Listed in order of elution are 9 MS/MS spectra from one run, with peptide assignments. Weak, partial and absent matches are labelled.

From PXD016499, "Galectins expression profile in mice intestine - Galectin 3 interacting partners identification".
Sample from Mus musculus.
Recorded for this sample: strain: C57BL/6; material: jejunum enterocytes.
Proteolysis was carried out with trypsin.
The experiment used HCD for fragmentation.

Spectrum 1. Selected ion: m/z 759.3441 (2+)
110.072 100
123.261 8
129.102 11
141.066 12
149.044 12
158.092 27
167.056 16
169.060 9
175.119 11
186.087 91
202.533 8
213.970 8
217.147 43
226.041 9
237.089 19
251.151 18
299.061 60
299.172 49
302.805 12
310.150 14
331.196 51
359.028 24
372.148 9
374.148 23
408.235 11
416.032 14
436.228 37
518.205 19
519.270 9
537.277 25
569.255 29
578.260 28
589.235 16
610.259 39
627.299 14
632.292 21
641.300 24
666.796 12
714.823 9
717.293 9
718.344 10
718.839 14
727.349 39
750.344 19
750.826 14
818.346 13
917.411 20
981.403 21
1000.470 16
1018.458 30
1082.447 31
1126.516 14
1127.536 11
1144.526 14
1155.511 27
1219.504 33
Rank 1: NAIHTYTQAGSHM[Oxidation]A
How sure: 99%
Elemental formula: C63H96N20O22S; Matched intensity: 67%; Species: Mus musculus; Cleavage: one end was not made by the enzyme
Matched peaks: 110.072 [imm H]; 158.092 [a_2]; 169.060 [b_2-NH3]; 186.087 [b_2]; 237.089 [y_2]; 251.151 [int(IH)]; 299.172 [b_3]; 310.150 [y_3-CH4SO]; 374.148 [y_3]; 408.235 [a_4]; 436.228 [b_4]; 518.205 [y_5]; 519.270 [b_5-H2O]; 537.277 [b_5]; 578.260 [y_11-CH4SO^2+]; 589.235 [y_6]; 610.259 [y_11^2+]; 632.292 [b_12-H2O^2+]; 641.300 [b_12^2+]; 666.796 [y_12^2+]; 714.823 [b_13^2+]; 717.293 [y_7]; 750.344 [precursor-H2O^2+]; 750.826 [precursor-NH3^2+]; 818.346 [y_8]; 917.411 [y_9-CH4SO]; 981.403 [y_9]; 1000.470 [b_9]; 1018.458 [y_10-CH4SO]; 1082.447 [y_10]; 1126.516 [b_11-H2O]; 1144.526 [b_11]; 1155.511 [y_11-CH4SO]; 1219.504 [y_11]

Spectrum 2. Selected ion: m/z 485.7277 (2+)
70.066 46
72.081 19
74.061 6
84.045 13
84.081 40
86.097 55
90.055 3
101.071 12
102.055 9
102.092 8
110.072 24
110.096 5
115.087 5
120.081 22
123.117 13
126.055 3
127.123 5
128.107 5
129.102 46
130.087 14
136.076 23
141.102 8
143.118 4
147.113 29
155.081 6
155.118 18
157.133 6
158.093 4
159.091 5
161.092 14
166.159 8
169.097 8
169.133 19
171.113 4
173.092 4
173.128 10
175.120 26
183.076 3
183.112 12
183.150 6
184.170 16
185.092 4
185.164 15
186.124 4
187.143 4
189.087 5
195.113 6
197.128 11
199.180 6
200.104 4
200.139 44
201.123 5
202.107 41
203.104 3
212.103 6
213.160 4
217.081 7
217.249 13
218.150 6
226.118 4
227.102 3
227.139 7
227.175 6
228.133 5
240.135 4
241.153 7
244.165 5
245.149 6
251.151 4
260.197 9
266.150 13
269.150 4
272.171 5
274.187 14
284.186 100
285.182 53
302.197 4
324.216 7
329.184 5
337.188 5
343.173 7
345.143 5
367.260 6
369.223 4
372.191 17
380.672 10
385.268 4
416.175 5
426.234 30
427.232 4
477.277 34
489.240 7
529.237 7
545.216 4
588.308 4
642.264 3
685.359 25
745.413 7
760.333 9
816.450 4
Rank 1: SEQAEPPAAA
How sure: 70%
Matched peaks: 70.066 [imm P]; 84.045 [imm E-H2O]; 90.055 [y_1]; 101.071 [imm Q]; 102.055 [imm E]; 161.092 [y_2]; 189.087 [a_2]; 217.081 [b_2]; 329.184 [y_4]; 345.143 [b_3]; 416.175 [b_4]; 426.234 [y_5]; 545.216 [b_5]; 642.264 [b_6]

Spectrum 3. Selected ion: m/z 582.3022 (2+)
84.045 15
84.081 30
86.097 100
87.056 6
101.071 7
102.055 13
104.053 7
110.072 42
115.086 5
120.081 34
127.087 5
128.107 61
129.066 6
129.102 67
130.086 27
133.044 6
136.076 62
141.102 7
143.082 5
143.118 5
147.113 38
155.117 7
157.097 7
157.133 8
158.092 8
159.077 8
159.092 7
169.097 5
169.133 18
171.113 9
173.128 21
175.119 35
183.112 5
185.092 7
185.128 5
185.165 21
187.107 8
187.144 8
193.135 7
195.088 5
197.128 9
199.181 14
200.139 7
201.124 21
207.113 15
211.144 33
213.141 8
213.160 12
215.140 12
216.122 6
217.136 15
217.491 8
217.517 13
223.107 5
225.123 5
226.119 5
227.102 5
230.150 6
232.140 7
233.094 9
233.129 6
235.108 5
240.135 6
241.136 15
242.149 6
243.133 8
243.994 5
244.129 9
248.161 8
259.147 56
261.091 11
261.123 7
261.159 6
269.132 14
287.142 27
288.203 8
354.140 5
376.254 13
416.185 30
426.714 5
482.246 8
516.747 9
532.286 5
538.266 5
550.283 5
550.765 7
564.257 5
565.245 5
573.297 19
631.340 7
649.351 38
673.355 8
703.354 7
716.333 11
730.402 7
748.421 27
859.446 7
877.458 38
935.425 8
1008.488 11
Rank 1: [Acetyl]-LMEVSADKTK
How sure: 85%
Elemental formula: C49H86N12O18S; Matched intensity: 46%; Species: Mus musculus
Matched peaks: 84.045 [imm E-H2O]; 84.081 [imm K-NH3]; 86.097 [imm L/I]; 102.055 [imm E]; 104.053 [imm M]; 128.107 [a_1]; 129.102 [y_1-H2O]; 130.086 [y_1-NH3]; 147.113 [y_1]; 230.150 [y_2-H2O]; 248.161 [y_2]; 259.147 [a_2]; 269.132 [b_2-H2O]; 287.142 [b_2]; 376.254 [y_3]; 416.185 [b_3]; 573.297 [precursor-H2O^2+]; 631.340 [y_6-H2O]; 649.351 [y_6]; 730.402 [y_7-H2O]; 748.421 [y_7]; 859.446 [y_8-H2O]; 877.458 [y_8]; 1008.488 [y_9]

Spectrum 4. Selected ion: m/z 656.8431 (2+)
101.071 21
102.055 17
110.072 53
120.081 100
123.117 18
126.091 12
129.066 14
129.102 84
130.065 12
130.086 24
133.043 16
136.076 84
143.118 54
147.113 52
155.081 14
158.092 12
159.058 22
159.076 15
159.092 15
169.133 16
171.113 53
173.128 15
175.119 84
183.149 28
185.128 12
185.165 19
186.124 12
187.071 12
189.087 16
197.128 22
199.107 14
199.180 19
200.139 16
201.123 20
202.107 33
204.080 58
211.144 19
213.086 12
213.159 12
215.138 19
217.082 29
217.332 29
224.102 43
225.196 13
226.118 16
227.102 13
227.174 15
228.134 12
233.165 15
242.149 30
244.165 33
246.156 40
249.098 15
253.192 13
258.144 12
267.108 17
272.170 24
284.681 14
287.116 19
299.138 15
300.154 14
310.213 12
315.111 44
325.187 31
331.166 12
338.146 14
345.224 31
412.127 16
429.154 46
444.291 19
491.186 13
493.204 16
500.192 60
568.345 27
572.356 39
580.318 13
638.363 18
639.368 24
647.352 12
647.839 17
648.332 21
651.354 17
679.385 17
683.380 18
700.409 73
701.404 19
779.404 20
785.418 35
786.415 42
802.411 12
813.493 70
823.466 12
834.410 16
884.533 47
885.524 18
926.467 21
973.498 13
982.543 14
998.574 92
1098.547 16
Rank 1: [Delta:H(2)C(2)]-C[Carbamidomethyl]QNALQQVVAR
How sure: 90%
Matched intensity: 31%; Species: Mus musculus
Matched peaks: 101.071 [imm Q]; 133.043 [imm C(cam)]; 158.092 [y_1-NH3]; 159.058 [a_1]; 175.119 [y_1]; 246.156 [y_2]; 287.116 [a_2]; 315.111 [b_2]; 345.224 [y_3]; 412.127 [b_3-NH3]; 429.154 [b_3]; 444.291 [y_4]; 500.192 [b_4]; 572.356 [y_5]; 647.839 [precursor-H2O^2+]; 648.332 [precursor-NH3^2+]; 683.380 [y_6-NH3]; 700.409 [y_6]; 813.493 [y_7]; 884.533 [y_8]; 998.574 [y_9]

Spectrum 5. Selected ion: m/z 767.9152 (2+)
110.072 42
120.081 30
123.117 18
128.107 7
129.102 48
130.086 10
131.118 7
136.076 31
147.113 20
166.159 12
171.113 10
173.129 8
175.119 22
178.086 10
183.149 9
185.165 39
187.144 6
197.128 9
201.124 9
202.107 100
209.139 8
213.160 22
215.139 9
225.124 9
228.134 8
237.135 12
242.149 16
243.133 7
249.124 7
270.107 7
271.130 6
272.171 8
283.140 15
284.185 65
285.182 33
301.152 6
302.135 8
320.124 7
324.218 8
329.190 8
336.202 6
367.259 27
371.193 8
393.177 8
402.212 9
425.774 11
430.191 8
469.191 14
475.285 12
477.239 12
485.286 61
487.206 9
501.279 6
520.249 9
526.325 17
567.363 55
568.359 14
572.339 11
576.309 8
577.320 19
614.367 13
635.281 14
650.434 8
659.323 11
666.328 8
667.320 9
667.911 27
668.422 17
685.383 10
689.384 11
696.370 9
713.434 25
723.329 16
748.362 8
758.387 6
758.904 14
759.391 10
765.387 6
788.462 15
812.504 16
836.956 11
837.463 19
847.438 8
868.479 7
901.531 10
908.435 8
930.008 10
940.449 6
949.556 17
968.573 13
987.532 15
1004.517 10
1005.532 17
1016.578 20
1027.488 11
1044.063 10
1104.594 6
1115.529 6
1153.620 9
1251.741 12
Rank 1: [Acetyl]-LDDTVHVVIATPGR
How sure: 75%
Matched peaks: 110.072 [imm H]; 128.107 [a_1]; 175.119 [y_1]; 243.133 [a_2]; 271.130 [b_2]; 329.190 [y_3]; 469.191 [b_4-H2O]; 475.285 [y_9^2+]; 487.206 [b_4]; 501.279 [y_5]; 614.367 [y_6]; 713.434 [y_7]; 723.329 [b_6]; 758.904 [precursor-H2O^2+]; 812.504 [y_8]; 949.556 [y_9]

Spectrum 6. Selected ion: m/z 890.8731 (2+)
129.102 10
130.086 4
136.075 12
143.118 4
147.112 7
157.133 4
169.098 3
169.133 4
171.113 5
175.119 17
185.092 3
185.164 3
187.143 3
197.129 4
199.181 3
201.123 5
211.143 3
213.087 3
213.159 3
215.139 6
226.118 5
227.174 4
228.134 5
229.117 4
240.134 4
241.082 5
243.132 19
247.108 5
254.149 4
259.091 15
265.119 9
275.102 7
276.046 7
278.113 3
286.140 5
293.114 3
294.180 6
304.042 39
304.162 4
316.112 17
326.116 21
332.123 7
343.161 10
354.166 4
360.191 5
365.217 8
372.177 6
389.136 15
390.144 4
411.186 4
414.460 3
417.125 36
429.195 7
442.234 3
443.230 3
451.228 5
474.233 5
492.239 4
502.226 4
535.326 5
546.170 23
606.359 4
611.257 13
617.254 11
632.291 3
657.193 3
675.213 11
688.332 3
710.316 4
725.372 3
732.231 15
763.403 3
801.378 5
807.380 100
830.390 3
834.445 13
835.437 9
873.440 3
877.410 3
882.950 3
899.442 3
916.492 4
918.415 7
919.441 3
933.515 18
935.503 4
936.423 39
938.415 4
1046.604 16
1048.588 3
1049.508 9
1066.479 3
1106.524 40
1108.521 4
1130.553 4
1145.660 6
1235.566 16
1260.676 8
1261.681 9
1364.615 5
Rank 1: C[Pyro-carbamidomethyl]C[Carbamidomethyl]LEEGLEPVC[Carbamidomethyl]FER
How sure: 90%
Matched intensity: 57%; Species: Mus musculus
Matched peaks: 143.118 [int(GL-CO)]; 169.133 [int(PV-CO)]; 171.113 [int(GL)]; 175.119 [y_1]; 197.129 [int(PV)]; 215.139 [int(LE-CO)]; 241.082 [int(EE-H2O)]; 243.132 [int(LE)]; 259.091 [int(EE)]; 276.046 [a_2]; 304.042 [b_2]; 304.162 [y_2]; 316.112 [int(EEG)]; 354.166 [int(LEE-H2O)]; 372.177 [int(LEE)]; 389.136 [a_3]; 417.125 [b_3]; 429.195 [int(LEEG)]; 451.228 [y_3]; 546.170 [b_4]; 611.257 [y_4]; 657.193 [b_5-H2O]; 675.213 [b_5]; 710.316 [y_5]; 732.231 [b_6]; 807.380 [y_6]; 918.415 [y_7-H2O]; 936.423 [y_7]; 1049.508 [y_8]; 1106.524 [y_9]; 1235.566 [y_10]; 1364.615 [y_11]

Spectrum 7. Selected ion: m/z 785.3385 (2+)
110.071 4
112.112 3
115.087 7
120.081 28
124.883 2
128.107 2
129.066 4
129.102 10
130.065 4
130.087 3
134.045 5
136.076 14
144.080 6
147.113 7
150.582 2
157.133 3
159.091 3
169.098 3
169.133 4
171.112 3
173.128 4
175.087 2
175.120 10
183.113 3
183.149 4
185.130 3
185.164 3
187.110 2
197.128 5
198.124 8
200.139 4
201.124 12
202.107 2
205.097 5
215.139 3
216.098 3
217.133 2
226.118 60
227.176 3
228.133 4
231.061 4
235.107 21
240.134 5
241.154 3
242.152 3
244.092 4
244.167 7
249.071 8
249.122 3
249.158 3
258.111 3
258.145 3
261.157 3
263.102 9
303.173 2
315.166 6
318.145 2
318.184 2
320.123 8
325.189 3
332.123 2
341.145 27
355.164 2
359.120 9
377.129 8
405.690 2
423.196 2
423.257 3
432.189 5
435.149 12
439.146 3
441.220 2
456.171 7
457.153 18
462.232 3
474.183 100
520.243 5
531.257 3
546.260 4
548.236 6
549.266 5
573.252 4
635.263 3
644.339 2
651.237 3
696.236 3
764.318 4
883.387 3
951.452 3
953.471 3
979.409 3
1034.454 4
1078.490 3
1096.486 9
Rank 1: DFGDLSFTNVPQDD
How sure: 99%
Elemental formula: C68H96N16O27; Matched intensity: 67%; Species: Mus musculus; Cleavage: one end was not made by the enzyme
Matched peaks: 120.081 [imm F]; 134.045 [y_1]; 169.133 [int(VP-CO)]; 173.128 [int(LS-CO)]; 183.113 [int(LS-H2O)]; 197.128 [int(VP)]; 198.124 [int(PQ-CO)]; 201.124 [int(LS)]; 205.097 [int(FG)]; 216.098 [int(TN)]; 226.118 [int(PQ)]; 231.061 [y_2-H2O]; 235.107 [a_2]; 244.092 [int(QD)]; 249.071 [y_2]; 249.122 [int(FT)]; 263.102 [b_2]; 315.166 [int(TNV)]; 320.123 [b_3]; 325.189 [int(VPQ)]; 341.145 [int(PQD)]; 359.120 [y_3-H2O]; 377.129 [y_3]; 435.149 [b_4]; 456.171 [y_4-H2O]; 457.153 [y_4-NH3]; 462.232 [int(FTNV)]; 474.183 [y_4]; 520.243 [a_5]; 548.236 [b_5]; 573.252 [y_5]; 635.263 [b_6]; 764.318 [b_7-H2O]; 883.387 [b_8]; 979.409 [b_9-H2O]; 1078.490 [b_10-H2O]; 1096.486 [b_10]

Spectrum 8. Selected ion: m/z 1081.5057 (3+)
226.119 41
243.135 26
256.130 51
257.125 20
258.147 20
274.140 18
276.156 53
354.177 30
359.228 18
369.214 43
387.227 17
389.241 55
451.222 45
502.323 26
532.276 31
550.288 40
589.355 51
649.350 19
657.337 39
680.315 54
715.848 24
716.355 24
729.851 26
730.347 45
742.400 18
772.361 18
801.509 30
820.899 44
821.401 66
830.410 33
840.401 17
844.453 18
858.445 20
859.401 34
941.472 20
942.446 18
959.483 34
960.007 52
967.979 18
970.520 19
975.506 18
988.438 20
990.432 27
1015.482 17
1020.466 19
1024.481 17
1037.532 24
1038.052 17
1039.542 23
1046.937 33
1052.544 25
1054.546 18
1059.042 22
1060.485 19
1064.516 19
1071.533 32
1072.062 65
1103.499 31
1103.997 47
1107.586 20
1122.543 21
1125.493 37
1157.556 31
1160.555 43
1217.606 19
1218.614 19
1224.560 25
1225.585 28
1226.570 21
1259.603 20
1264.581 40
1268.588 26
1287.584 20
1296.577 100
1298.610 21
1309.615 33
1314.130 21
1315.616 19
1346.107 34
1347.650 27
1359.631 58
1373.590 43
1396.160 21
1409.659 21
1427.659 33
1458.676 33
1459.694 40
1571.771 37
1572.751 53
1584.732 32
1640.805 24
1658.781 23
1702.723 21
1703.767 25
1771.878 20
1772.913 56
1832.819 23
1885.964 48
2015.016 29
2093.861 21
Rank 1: VSSLYVGSELLNFEETVTM[Oxidation]HESDTFSFR via the M+2 peak
How sure: 98%
Elemental formula: C143H214N34O50S; Matched intensity: 29%
Matched peaks: 256.130 [b_3-H2O]; 274.140 [b_3]; 359.228 [a_4]; 369.214 [b_4-H2O]; 387.227 [b_4]; 451.222 [int(SSLY)]; 532.276 [b_5-H2O]; 550.288 [b_5]; 649.350 [b_6]; 657.337 [y_5]; 772.361 [y_6]; 859.401 [y_7]; 988.438 [y_8]; 1046.937 [y_17^2+]; 1103.499 [y_18^2+]; 1103.997 [y_18^2+ isotope]; 1125.493 [y_9]; 1224.560 [y_20^2+]; 1226.570 [b_22-NH3^2+]; 1264.581 [y_22-CH4SO^2+]; 1287.584 [y_22-H2O^2+]; 1296.577 [y_22^2+]; 1346.107 [y_23^2+]; 1373.590 [y_11]; 1427.659 [y_24^2+]; 1702.723 [y_14]

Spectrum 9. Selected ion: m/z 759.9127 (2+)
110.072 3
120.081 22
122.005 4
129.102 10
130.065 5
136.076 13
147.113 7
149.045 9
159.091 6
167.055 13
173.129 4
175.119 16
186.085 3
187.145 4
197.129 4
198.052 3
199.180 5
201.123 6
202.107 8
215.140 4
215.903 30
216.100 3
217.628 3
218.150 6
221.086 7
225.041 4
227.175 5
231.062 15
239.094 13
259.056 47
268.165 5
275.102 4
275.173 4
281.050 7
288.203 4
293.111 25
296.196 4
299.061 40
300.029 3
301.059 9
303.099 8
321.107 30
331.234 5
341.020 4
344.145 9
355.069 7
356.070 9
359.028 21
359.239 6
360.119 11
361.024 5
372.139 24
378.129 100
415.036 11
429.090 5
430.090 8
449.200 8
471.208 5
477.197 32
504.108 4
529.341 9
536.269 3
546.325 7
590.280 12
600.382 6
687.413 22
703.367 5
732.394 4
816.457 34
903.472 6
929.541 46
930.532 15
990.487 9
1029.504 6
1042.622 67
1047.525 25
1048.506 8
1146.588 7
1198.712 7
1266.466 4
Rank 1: [Acetyl]-DYGVLLESAGIALR
How sure: 75%
Matched peaks: 136.076 [imm Y]; 175.119 [y_1]; 199.180 [int(LL-CO)]; 227.175 [int(LL)]; 288.203 [y_2]; 293.111 [a_2]; 303.099 [b_2-H2O]; 321.107 [b_2]; 359.239 [y_3]; 360.119 [b_3-H2O]; 378.129 [b_3]; 449.200 [a_4]; 477.197 [b_4]; 529.341 [y_5]; 590.280 [b_5]; 600.382 [y_6]; 687.413 [y_7]; 703.367 [b_6]; 816.457 [y_8]; 929.541 [y_9]; 1042.622 [y_10]; 1198.712 [y_12]